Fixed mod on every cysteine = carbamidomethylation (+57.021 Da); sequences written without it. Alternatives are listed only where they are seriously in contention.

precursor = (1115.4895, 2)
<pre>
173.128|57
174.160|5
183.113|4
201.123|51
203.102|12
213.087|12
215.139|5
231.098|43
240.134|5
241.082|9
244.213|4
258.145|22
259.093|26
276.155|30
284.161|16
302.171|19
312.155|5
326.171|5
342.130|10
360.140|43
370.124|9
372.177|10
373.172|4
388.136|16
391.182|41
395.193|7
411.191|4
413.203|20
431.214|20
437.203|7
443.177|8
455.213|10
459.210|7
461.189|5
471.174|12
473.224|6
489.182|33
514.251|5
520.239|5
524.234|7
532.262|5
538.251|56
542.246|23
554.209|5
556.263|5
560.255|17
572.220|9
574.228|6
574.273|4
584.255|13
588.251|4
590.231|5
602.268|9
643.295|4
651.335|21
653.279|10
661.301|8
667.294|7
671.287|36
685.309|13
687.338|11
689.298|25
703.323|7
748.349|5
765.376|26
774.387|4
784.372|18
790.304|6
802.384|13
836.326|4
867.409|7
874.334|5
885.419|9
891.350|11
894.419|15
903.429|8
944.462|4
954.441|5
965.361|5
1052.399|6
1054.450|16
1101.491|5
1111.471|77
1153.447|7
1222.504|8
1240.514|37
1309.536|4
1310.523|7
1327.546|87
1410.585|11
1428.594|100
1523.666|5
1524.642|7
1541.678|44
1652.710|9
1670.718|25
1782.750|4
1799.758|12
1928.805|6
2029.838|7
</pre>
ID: TVTEEELTSEGCENLFDEK (high)
Formula: C92H144N22O40S
Precursor error: +0.6 ppm
Explained intensity: 83%
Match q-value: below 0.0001
Protein's organism: Entamoeba histolytica
Measured neutral mass: 2228.964 Da
Order taken from the database: T1-V2, E18-K19
Annotated peaks:
y12: 1428.594
y11: 1327.546
y9: 1111.471
a2: 173.128
y4: 538.251
b2: 201.123
y13: 1541.678
TE internal: 231.098
TEE internal: 360.140
y3: 391.182
y10: 1240.514
b6-H2O: 671.287
TEEE internal: 489.182
y2: 276.155
y6: 765.376
EE internal: 259.093
b6: 689.298
y14: 1670.718
b5-H2O: 542.246
y2-H2O: 258.145
y5: 651.335
b4: 431.214
b4-H2O: 413.203
b3: 302.171
b7-H2O: 784.372
b5: 560.255
b3-H2O: 284.161
y8: 1054.450
EEE internal: 388.136
y7: 894.419
b7: 802.384
y15: 1799.758
TE-CO internal: 203.102
TE-H2O internal: 213.087
y12-H2O: 1410.585
TEE-H2O internal: 342.130
EEL internal: 372.177
b8-H2O: 885.419
y14-H2O: 1652.710
EE-H2O internal: 241.082
EEE-H2O internal: 370.124
a6: 661.301
b8: 903.429
y10-H2O: 1222.504
y11-NH3: 1310.523
y13-NH3: 1524.642
y17: 2029.838
VTEE internal: 459.210
EELT internal: 473.224
y16: 1928.805
y6-NH3: 748.349
y13-H2O: 1523.666
LT internal: 215.139
a5: 532.262
y4-H2O: 520.239
b10-H2O: 1101.491
a7: 774.387
y3-H2O: 373.172
y11-H2O: 1309.536
y15-NH3: 1782.750
b2-H2O: 183.113

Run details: In terms of species, the sample is from Entamoeba histolytica HM-1:IMSS. Experimental condition: strain: HM-1:IMSS; material: trophozoites; genotype: HA-EhRacM overexpression; treatment: DSP crosslinking; medium: BIS medium; extract: anti-HA co-immunoprecipitation eluate. The peptides come from proteins digested with trypsin. MS instrument: Orbitrap Fusion Lumos.